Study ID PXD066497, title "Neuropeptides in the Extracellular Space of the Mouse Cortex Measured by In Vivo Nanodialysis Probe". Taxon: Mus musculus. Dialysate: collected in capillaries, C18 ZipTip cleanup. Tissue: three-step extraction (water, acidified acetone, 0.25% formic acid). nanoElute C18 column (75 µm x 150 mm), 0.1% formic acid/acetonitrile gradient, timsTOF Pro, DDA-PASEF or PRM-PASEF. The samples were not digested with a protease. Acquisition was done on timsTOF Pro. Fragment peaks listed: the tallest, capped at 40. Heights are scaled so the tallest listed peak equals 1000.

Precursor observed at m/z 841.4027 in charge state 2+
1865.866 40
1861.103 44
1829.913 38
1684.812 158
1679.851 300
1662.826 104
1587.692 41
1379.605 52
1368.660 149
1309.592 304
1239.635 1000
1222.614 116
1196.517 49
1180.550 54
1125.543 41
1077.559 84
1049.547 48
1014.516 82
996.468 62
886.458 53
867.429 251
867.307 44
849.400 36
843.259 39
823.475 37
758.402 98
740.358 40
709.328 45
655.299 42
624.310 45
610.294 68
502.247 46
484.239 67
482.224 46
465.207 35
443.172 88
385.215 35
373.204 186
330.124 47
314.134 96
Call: [Acetyl]-AAEEPQQQKQEPLGS
ID confidence: 0.99
Modifications: acetylation on the N-terminus
Calculated mass: 1680.7955 Da
Mass error: -2.8 ppm
Organism: Mus musculus
Residues whose order the peaks leave open: A1-E3, P5-Q6, K9-Q10, P12-S15
Fragment annotation: 1239.635 (y11) | 1309.592 (b11) | 373.204 (y4) | 1368.660 (y12) | 1222.614 (y11-NH3) | 758.402 (y7) | 314.134 (b3) | 443.172 (b4) | 1014.516 (y9) | 484.239 (y5-H2O) | 1180.550 (b10) | 886.458 (y8) | 502.247 (y5) | 655.299 (b11^2) | 1125.543 (y10-NH3) | 740.358 (y13-H2O^2) | 385.215 (internal-QQK)